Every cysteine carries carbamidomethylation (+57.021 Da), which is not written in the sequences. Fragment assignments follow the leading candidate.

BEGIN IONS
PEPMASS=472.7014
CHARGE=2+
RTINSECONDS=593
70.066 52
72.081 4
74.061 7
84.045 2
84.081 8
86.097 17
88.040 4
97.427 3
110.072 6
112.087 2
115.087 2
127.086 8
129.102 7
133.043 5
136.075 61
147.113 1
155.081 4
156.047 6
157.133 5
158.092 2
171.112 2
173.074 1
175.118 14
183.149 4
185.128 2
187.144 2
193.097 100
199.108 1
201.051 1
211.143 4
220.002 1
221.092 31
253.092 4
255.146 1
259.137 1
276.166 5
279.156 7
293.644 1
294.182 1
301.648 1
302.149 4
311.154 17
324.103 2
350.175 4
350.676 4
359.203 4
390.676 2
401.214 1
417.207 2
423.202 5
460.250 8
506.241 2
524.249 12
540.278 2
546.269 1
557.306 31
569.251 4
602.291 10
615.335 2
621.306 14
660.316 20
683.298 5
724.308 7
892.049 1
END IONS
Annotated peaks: 70.066 = imm P, 74.061 = imm T, 112.087 = imm R-NH3, 133.043 = imm C(cam), 136.075 = imm Y, 158.092 = y1-NH3, 175.118 = y1, 259.137 = y2-NH3, 276.166 = y2, 279.156 = y5-CH4SO 2+, 302.149 = y5-H2O 2+, 311.154 = y5 2+, 324.103 = b2, 359.203 = y3-CH4SO, 423.202 = y3, 460.250 = y4-CH4SO, 506.241 = y4-H2O, 524.249 = y4, 557.306 = y5-CH4SO, 621.306 = y5
Interpretation: YCPTM[Oxidation]TR
Posterior probability: 99%
Precursor mass error: -1.0 ppm
Explained intensity: 46%
Measured neutral mass: 943.388 Da
Specificity: one end was not made by the enzyme
Order not shown by the fragments: Y1-C2

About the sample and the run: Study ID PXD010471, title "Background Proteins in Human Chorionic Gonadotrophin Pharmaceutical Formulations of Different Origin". The sample was prepared from Homo sapiens. The protease here was trypsin. Instrument: Q Exactive (fragmentation by HCD).